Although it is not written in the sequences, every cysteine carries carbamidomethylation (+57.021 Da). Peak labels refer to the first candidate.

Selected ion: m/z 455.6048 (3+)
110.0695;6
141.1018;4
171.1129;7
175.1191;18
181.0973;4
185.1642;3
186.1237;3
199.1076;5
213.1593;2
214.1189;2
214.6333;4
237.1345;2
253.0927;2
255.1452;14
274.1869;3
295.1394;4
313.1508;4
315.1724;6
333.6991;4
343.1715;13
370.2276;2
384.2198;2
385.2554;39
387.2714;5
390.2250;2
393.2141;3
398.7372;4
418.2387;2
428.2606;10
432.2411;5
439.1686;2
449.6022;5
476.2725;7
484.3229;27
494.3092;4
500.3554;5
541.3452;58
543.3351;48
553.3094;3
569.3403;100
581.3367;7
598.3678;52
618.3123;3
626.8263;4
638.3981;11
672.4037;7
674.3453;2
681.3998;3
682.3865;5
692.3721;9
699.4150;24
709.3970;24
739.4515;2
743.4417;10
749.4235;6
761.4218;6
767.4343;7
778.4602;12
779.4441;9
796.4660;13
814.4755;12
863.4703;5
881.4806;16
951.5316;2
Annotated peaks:
569.3403: b5
541.3452: a5
598.3678: y5
385.2554: y3
484.3229: y4
699.4150: y6
175.1191: y1
881.4806: b8
255.1452: y2-NH3
796.4660: y7
343.1715: b3
778.4602: y7-H2O
779.4441: y7-NH3
767.4343: b7
171.1129: internal PT-CO
581.3367: y5-NH3
749.4235: b7-H2O
432.2411: b8-H2O²⁺
863.4703: b8-H2O
682.3865: y6-NH3
199.1076: internal PT
449.6022: precursor-H2O³⁺
313.1508: internal PTN
333.6991: b6²⁺
295.1394: internal PTN-H2O
398.7372: y7²⁺
181.0973: internal PT-H2O
185.1642: internal VI-CO
186.1237: internal NV-CO
681.3998: y6-H2O
390.2250: y7-NH3²⁺
214.1189: internal NV
213.1593: internal VI
384.2198: b7²⁺
Call: GRELLPTNVIPR (confidence 0.99)
PTMs: none
Formula: C60H105N19O17
Theoretical neutral mass: 1363.7936 Da
Intensity explained: 70%
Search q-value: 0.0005
Source protein: Aminopeptidase (SMACR_00380, A0A8S8ZP02)
Species: Sordaria macrospora
Specificity: one end was not made by the enzyme
Residues whose order the peaks leave open: G1-E3, I10-P11

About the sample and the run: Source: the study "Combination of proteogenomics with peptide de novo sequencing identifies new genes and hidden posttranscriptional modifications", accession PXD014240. Sample origin: Sordaria macrospora. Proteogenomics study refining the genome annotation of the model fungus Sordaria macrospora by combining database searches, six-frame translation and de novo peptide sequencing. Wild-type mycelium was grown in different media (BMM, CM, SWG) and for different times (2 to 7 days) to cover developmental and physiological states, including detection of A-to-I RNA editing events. Experimental condition: strain: R19027 (wild type); genotype: wild type; genome: PRJNA391581; material: mycelium; time: 7 days; medium: BMM liquid medium; method: trypsin digestion, pH 8. Digestion: trypsin.